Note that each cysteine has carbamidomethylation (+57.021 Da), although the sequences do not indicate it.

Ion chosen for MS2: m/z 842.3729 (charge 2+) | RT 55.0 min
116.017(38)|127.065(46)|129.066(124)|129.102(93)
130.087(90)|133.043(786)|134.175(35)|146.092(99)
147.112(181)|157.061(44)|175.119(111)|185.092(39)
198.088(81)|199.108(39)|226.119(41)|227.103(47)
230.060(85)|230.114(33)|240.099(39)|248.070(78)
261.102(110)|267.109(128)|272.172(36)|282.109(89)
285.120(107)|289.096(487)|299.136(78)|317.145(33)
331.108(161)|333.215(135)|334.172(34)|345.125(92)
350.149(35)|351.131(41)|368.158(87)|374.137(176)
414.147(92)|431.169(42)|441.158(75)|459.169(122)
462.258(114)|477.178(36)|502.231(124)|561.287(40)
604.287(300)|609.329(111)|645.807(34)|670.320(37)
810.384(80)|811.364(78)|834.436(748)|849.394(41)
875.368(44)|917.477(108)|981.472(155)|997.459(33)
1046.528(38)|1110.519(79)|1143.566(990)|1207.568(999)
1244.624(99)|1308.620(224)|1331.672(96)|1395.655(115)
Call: GACSTPEM[+15.9949]PQFESVK
Match confidence: 0.99
Modifications: oxidation on M8
Molecular formula: C70H110N18O26S2
Intensity explained: 76%
Backbone bonds with an ion: 11 of 14
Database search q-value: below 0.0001
Protein's organism: Mus musculus
Residues the ladder does not order: G1-A2, P9-Q10, S13-V14
Marked peaks:
1207.568	y10
1143.566	y10-64
133.043	imm(C(cam))
834.436	y7
289.096	b3
604.287	y10^2
1308.620	y11
147.112	y1
374.137	int(PEM[+15.9949])
981.472	y8
333.215	y3
129.066	b2
502.231	int(PQFE)
459.169	b5-18
1395.655	y12
462.258	y4
609.329	y5
261.102	a3
917.477	y8-64
1244.624	y11-64
129.102	y1-18
130.087	y1-17
230.060	int(CS-18)
1110.519	y9
248.070	int(CS)
227.103	int(PE)
226.119	int(PQ)
199.108	int(TP)
477.178	b5
645.807	y11-18^2

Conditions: The sample comes from Mus musculus. Sample conditions: material: whole brain; genotype: wild type (Grb2 fl/fl control). Proteins were proteolysed with trypsin. Fragmentation: HCD; instrument: Q Exactive Plus.